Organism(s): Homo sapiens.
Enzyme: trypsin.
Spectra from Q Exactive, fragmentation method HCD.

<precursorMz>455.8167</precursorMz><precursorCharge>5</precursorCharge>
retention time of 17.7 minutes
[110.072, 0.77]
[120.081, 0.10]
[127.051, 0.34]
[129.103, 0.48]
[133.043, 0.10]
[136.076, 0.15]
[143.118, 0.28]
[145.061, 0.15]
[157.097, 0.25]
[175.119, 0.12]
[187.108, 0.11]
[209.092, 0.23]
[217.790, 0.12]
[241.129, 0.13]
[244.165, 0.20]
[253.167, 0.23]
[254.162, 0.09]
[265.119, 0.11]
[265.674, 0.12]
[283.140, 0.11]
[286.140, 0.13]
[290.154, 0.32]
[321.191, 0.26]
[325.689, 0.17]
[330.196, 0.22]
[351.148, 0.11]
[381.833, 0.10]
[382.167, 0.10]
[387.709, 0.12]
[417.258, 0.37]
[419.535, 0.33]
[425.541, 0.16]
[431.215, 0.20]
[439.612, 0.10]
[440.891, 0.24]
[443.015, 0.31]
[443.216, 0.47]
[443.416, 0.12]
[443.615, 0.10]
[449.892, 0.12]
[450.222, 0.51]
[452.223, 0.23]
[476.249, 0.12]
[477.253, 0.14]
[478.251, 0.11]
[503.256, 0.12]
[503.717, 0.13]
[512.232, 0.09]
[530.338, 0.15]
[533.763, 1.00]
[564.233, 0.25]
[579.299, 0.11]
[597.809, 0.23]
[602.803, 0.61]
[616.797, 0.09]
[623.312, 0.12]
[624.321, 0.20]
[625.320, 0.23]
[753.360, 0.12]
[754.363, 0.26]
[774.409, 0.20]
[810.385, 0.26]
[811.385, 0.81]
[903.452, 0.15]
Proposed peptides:
  LRH(cam)DVM(ox)AHVHTFGHC(cam)C(cam)PK [long shot]
  LRHD(cam)VM(ox)AHVHTFGHC(cam)C(cam)PK [long shot]
Assigned peaks (best match): 110.07: Imm-H | 129.10: y1-H2O | 443.22: prec-CH4SO^5 isotope | 290.15: b4++ | 443.02: prec-CH4SO^5 | 564.23: y4 | 253.17: b2-NH3 | 244.17: y2 | 503.72: y8++ | 443.42: prec-CH4SO^5 2nd isotope | 579.30: b4 | 351.15: y5++ | 120.08: Imm-F | 382.17: y9+++ isotope | 133.04: Imm-C(cam) | 443.62: prec-CH4SO^5 3rd isotope | 381.83: y9+++